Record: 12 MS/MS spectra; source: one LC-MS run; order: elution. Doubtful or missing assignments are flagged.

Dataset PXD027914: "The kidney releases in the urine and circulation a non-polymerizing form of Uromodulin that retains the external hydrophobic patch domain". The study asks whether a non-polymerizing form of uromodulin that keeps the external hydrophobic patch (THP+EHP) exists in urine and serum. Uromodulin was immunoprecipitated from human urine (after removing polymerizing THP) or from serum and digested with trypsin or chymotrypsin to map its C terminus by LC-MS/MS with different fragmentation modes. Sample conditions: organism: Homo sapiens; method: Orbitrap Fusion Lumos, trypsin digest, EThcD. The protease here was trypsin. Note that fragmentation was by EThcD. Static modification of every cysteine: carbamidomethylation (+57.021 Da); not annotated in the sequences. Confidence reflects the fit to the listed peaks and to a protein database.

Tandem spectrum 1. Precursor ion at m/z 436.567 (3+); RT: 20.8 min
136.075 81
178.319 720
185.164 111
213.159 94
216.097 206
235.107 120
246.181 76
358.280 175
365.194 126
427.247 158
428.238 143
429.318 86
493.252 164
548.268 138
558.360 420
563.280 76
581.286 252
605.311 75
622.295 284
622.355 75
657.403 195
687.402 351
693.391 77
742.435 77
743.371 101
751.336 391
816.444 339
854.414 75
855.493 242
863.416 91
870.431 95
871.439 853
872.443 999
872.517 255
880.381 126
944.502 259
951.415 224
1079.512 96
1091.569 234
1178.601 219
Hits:
* VLKAEEEQFSK: high
Backbone bonds with an ion: 9 of 10
Residues the ladder does not order: V1-L2
Assigned peaks:
c5	558.360
z6	751.336
c6	687.402
c7	816.444
z5	622.295
c8	944.502
b10++	581.286
c9	1091.569
z8	951.415
c10	1178.601
c3	358.280
z4	493.252
y9++	548.268
z7	880.381
z3	365.194
int FS	235.107
a2	185.164
z9	1079.512
b2	213.159
c4	429.318

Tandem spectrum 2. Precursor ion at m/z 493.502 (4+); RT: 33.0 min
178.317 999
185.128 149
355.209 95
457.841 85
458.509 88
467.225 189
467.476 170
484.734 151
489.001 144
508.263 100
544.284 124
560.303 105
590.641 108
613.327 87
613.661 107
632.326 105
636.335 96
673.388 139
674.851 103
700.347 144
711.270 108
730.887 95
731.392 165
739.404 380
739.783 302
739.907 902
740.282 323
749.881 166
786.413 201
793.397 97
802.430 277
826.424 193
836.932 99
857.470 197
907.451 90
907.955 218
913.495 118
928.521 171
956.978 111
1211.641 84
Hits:
* MATATAHLVDHPHVSEVR: fairly high
Backbone bonds with an ion: 7 of 17
Residues the ladder does not order: M1-T3, A4-H7, L8-V9, D10-H13, E16-V17
Assigned peaks:
z15++	826.424
c14++	749.881
precursor-H2O++++	489.001
c13++	700.347
c9	913.495
c15++	793.397
z11++	636.335
c17++	907.451

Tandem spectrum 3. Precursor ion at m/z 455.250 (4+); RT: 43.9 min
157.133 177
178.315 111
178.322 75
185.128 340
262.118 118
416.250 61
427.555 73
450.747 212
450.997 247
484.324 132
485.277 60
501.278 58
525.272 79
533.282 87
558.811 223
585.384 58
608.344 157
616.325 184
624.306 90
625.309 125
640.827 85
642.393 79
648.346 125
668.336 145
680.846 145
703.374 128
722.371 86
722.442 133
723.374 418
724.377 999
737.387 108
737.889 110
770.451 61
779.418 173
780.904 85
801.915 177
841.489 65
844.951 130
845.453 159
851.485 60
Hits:
* AKIPGASQAQFDELSKK: high
Backbone bonds with an ion: 13 of 16
Residues the ladder does not order: A1-K2, I3-G5
Assigned peaks:
precursor-NH3++++	450.997
c11++	558.811
precursor-H2O++++	450.747
c12++	616.325
z15++	801.915
c16++ isotope	845.453
b7-NH3	608.344
z12++	668.336
c13++	680.846
c5	484.324
c16++	844.951
z6	703.374
c14++ isotope	737.889
c14++	737.387
y9++	533.282
c15++	780.904
y11++	640.827
z9++	525.272
c7	642.393
y11+++	427.555
c9	841.489
c8	770.451
c10++	485.277

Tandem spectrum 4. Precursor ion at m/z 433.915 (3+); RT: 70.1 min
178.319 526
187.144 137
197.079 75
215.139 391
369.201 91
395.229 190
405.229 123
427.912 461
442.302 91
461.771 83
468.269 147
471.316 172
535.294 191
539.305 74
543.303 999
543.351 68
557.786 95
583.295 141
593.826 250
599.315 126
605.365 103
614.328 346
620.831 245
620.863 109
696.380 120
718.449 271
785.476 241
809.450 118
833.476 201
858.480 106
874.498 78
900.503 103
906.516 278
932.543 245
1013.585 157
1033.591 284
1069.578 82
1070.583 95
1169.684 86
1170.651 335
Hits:
* LTYLPLDVTHK: high
Backbone bonds with an ion: 10 of 10
Residues the ladder does not order: none
Assigned peaks:
y9++	543.303
precursor-H2O+++	427.912
b2	215.139
c10	1170.651
c9	1033.591
z8	906.516
c6	718.449
y10++	593.826
c8	932.543
c7	833.476
z9++	535.294
c3	395.229
z4	468.269
z5	583.295
a2	187.144
y5	599.315
y7++	405.229
z6	696.380
y7	809.450
c5	605.365
z9+H	1070.583
z3	369.201
y8++	461.771
z9	1069.578

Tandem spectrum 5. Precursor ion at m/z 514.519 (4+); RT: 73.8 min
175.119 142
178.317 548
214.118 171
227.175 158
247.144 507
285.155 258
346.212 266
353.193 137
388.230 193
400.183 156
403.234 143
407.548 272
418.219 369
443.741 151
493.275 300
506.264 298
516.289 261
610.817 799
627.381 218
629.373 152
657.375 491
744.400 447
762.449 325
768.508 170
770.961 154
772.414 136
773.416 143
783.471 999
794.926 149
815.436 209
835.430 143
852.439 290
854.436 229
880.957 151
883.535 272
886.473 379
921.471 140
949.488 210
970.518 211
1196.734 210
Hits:
* TPHDVTALPAWQALNQHR: fairly high
Backbone bonds with an ion: 5 of 17
Residues the ladder does not order: T1-H3, V5-L8, P9-Q16
Assigned peaks:
y10++	610.817
y13-H2O++	744.400
b8++	418.219
z15++	852.439
y10+++	407.548
c17++	949.488
c16++	880.957
z14++	794.926
b8	835.430
y1	175.119
c3	353.193
Another precursor seems to contribute: VFVGPLIER [z=2] - b2 247.144, b3 346.212, b4 403.234, y5 627.381, y7 783.471

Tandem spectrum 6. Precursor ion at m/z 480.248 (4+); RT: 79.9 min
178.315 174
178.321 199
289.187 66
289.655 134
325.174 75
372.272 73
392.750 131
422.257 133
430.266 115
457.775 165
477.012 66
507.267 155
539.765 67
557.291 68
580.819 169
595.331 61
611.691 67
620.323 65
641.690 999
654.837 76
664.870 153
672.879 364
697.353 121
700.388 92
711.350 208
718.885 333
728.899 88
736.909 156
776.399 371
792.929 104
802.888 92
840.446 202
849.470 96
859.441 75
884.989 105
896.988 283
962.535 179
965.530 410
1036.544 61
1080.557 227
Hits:
* AGGDIEKAIDDMRASGAIK: low
Assigned peaks:
c16++	802.888

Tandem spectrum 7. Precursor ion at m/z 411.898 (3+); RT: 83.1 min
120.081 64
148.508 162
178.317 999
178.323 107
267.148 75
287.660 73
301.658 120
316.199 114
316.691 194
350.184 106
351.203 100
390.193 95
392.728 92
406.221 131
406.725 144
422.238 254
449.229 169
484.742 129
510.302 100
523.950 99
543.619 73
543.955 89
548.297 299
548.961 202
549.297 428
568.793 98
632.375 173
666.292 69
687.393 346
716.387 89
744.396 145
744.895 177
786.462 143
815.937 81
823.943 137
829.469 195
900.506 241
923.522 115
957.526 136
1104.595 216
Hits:
* FFHVAPLAGFK: high
Backbone bonds with an ion: 9 of 10
Residues the ladder does not order: none
Assigned peaks:
z7	687.393
c4	548.297
y4	422.238
c8	900.506
c10	1104.595
c7	829.469
y6++	316.691
y6	632.375
c3	449.229
b7++	406.725
z8	786.462
c9	957.526
z4	406.221
b5++	301.658
z9	923.522
b6++	350.184
y3	351.203
c6	716.387
a2	267.148
imm(F)	120.081

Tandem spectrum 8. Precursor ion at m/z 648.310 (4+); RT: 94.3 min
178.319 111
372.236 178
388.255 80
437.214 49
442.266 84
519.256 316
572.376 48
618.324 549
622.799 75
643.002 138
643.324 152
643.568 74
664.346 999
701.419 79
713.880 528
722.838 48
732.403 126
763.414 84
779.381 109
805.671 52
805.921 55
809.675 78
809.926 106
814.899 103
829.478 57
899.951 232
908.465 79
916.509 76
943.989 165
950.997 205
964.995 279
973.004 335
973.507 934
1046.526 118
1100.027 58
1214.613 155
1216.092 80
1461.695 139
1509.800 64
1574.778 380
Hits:
* ALWPHEDFIKQCQAFAEESGAR: low
Assigned peaks:
y5	519.256

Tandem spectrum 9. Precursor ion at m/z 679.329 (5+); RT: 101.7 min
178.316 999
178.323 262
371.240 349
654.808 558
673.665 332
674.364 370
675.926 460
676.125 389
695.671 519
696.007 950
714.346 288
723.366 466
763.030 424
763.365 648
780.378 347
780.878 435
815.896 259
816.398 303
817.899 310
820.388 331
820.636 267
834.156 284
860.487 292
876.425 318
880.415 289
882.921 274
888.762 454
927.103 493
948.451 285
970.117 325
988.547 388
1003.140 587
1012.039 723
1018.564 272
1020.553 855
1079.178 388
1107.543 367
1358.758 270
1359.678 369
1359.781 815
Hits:
* VDGVYTADPFKDPHAEKFDHLTYDEVLDR: fairly high
Backbone bonds with an ion: 13 of 28
Residues the ladder does not order: V1-Y5, T6-A7, D8-P9, F10-D12, P13-H14, K17-H20, L21-Y23, L27-D28
Assigned peaks:
y17+++ isotope	696.007
c20+++ isotope	763.365
c26+++	1003.140
b12++	654.808
y17+++	695.671
c24+++	927.103
c7	723.366
precursor-NH3^5	675.926
c23+++	888.762
c14++ isotope	780.878
c20+++	763.030
precursor-NH3^5 isotope	676.125
c28+++	1079.178
z9	1107.543
c14++	780.378
z20+++	820.388
c25+++	970.117
z13++	817.899
c15++ isotope	816.398
c16++	880.415
z24+++	948.451
c15++	815.896

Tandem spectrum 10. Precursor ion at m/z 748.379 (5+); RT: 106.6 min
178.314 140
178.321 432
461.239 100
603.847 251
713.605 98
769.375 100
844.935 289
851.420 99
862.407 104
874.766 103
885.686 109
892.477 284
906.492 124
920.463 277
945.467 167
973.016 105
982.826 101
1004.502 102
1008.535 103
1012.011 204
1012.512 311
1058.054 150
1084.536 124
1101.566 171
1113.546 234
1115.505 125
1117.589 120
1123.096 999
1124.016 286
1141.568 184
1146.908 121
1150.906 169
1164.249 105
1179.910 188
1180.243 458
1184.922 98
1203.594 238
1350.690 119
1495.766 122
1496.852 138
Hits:
* LADYVVDIGPGAGVHGGHIVAEGTPAEVMAHPDSLTGK: fairly high
Backbone bonds with an ion: 11 of 37
Residues the ladder does not order: L1-A2, Y4-D7, G9-G11, A12-H18, I19-V20, E22-G23, T24-L35, T36-G37
Assigned peaks:
z36+++ isotope	1180.243
y20++ isotope	1012.512
c37+++	1203.594
y20++	1012.011
z36+++	1179.910
z35+++	1141.568
c23++	1101.566
c35+++	1150.906
c8	906.492
y35+++	1146.908
c11	1117.589
c20++	973.016
z17++	862.407
c21++	1008.535
z27+++	874.766
z31+++	982.826
z15++	769.375

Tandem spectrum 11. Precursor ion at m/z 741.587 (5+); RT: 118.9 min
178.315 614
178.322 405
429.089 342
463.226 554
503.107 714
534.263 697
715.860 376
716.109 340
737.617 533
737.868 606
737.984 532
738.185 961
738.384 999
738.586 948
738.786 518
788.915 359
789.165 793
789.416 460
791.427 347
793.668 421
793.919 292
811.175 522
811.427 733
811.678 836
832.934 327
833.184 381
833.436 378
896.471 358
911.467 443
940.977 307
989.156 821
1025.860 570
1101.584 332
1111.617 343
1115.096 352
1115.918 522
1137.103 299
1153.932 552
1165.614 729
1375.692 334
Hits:
* HLIQHTEHEVLNLDKLTYAGNLESLTSIASNSR: fairly high
Backbone bonds with an ion: 10 of 32
Residues the ladder does not order: H1-H5, T6-L13, D14-K15, L16-Y18, N21-I28, S32-R33
Assigned peaks:
precursor-NH3^5 isotope	738.384
precursor-NH3^5	738.185
precursor-NH3^5 2nd isotope	738.586
c20++	1165.614
y5	534.263
y28+++	1025.860
y4	463.226
c31+++	1153.932
precursor-H2O^5	737.984
c30+++	1115.918
precursor-NH3^5 3rd isotope	738.786
y14-H2O++	715.860
c13++	791.427
z13	1375.692
c18++	1101.584
z18++	940.977
c19++	1137.103

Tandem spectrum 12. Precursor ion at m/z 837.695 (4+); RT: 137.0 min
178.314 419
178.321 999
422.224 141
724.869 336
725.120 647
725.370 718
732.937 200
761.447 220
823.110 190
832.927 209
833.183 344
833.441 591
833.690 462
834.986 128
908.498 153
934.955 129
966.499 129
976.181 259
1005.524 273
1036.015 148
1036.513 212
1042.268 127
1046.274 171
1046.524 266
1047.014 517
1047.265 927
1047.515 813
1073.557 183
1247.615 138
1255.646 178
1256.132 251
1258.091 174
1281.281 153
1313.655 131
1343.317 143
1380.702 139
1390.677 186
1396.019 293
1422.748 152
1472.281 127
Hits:
* LIDRPIRPLFPEGFM(ox)NEVQVVCTVVSTSK: fairly high
Backbone bonds with an ion: 8 of 28
Residues the ladder does not order: L1-E12, N16-V21, C22-V24, S26-S28
Assigned peaks:
precursor-NH3++++	833.441
precursor-NH3++++ isotope	833.690
precursor-H2O++++	833.183
b25+++	976.181
c13++	761.447
c12++	732.937
b21+++	823.110
c28+++	1073.557
c15++	908.498
c24++	1422.748
y4	422.224
c14++	834.986
c25++	1472.281